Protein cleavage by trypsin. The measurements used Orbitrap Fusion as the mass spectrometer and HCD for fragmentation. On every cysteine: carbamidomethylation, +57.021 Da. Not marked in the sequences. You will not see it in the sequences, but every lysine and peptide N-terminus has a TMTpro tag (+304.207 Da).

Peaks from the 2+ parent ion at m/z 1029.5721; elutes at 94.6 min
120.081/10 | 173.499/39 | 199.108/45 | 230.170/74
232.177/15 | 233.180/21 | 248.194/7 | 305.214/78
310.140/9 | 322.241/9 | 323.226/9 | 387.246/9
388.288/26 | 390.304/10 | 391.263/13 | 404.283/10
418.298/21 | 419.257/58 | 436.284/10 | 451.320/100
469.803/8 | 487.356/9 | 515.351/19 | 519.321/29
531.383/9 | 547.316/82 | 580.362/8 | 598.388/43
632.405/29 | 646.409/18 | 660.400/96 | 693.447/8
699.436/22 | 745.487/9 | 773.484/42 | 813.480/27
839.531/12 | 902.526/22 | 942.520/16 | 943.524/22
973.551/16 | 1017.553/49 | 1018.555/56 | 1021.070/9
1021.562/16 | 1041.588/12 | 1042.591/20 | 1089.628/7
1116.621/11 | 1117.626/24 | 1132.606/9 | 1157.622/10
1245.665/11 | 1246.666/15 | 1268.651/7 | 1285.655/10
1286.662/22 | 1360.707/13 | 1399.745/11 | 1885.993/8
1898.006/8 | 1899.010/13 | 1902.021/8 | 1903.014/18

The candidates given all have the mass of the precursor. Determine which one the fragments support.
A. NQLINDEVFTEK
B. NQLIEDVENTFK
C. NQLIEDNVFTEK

B, which is NQLIEDVENTFK.

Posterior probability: 99%
Peaks accounted for:
imm F	120.081
intact tag	305.214
a1	391.263
b1	419.257
y1	451.320
a2	519.321
b2	547.316
y2	598.388
a3	632.405
b3	660.400
y3	699.436
a4	745.487
b4	773.484
y4	813.480
b5	902.526
y5	942.520
b6	1017.553
b6+i	1018.555
y6	1041.588
b7	1116.621
b8	1245.665
b8+i	1246.666
y8	1285.655